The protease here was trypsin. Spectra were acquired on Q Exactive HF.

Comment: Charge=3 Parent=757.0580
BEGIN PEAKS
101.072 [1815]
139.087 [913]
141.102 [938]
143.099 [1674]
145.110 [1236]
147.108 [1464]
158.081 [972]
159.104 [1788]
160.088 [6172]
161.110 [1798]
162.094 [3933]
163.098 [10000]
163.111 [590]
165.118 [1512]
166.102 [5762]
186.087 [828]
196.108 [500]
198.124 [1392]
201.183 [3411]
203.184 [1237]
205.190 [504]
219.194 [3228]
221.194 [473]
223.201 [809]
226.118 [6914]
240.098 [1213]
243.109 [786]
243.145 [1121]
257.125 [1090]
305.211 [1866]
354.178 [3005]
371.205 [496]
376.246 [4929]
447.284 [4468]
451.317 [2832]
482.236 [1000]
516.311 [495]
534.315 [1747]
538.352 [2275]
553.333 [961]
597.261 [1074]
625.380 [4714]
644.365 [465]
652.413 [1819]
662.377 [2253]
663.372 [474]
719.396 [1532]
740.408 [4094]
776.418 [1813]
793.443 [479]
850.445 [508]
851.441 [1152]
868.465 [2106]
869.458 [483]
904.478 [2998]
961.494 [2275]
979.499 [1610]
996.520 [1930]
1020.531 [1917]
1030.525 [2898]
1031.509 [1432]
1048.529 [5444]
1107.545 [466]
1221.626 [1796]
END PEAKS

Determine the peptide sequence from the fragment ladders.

The precursor's neutral mass is 2268.152 Da, given m/z 757.0580 and charge 3+.

From a start of water plus a proton (19.018), the y ions read from the C-terminal end:
y1 451.317: +432.299 = K(+304.21)
y2 538.352: +87.035 = S
y3 625.380: +87.028 = S
y4 740.408: +115.028 = D
y5 868.465: +128.057 = Q
y6 996.520: +128.055 = Q
y8 1221.626: +225.106 = a gap (could be P + Q, in either order)
Step from the last y ion to MH+: 1047.53 = unidentified residues

b series, N-terminal residue first, counted from a proton (1.007):
b1 376.246: +375.239 = A with the terminal +304.21
b2 447.284: +71.038 = A
b3 534.315: +87.031 = S
b4 662.377: +128.062 = Q
b5 719.396: +57.019 = G
b6 776.418: +57.022 = G
b7 904.478: +128.060 = Q
b8 961.494: +57.016 = G
b9 1048.529: +87.035 = S

What the steps support is [iTRAQ8plex]-AASQGGQGS<225.106>QQDSSK[iTRAQ8plex]; they leave the rest open.

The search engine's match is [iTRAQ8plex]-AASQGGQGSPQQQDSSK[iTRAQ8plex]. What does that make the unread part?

Gap 225.106 -> PQ (225.111)
The peptide's calculated mass is 2268.156 Da.

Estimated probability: 0.99
Interpreted peaks:
- Q immonium, 101.072
- QG internal, 186.087
- PQ-CO internal, 198.124
- PQ internal, 226.118
- QGG internal, 243.109
- QQ internal, 257.125
- cleaved tag, 305.211
- PQQ internal, 354.178
- b1, 376.246
- b2, 447.284
- y1, 451.317
- PQQQ internal, 482.236
- b3-H2O, 516.311
- b3, 534.315
- y2, 538.352
- PQQQD internal, 597.261
- y3, 625.380
- b4-H2O, 644.365
- b4, 662.377
- b5, 719.396
- y4, 740.408
- b6, 776.418
- y5-H2O, 850.445
- y5-NH3, 851.441
- y5, 868.465
- b7, 904.478
- b8, 961.494
- y6-NH3, 979.499
- y6, 996.520
- a9, 1020.531
- b9-H2O, 1030.525
- b9-NH3, 1031.509
- b9, 1048.529
- y7-NH3, 1107.545
- y8, 1221.626